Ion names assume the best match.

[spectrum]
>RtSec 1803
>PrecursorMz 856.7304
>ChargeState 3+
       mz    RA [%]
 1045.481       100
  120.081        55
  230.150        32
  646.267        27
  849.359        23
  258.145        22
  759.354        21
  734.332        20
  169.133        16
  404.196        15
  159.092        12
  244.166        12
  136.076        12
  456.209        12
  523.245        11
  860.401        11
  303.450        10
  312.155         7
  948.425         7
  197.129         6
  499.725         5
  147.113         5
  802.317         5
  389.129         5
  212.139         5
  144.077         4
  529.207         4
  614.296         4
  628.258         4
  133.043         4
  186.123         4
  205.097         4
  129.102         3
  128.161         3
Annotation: 120.081 [imm F], 129.102 [y1-H2O], 133.043 [imm C(cam)], 147.113 [y1], 169.133 [int(PV-CO)], 197.129 [int(PV)], 205.097 [int(GF)], 230.150 [a2], 244.166 [y2], 258.145 [b2], 312.155 [int(PVD)], 389.129 [int(SEGD)], 404.196 [y3], 456.209 [b4-H2O], 523.245 [y9^2+], 529.207 [int(PVDGC(+57.02))], 628.258 [b6-H2O], 646.267 [b6], 734.332 [y6], 759.354 [b7], 849.359 [y7], 860.401 [b8], 948.425 [y8], 1045.481 [y9]
Top hit: (+57.02)-SLSEGDITC(+57.02)SVGFIPVDGC(+57.02)IC(+57.02)PK [more likely than not]

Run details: Species of origin: Homo sapiens. The sample: material: sputum. The digest was prepared with trypsin. MS used: Q Exactive HF.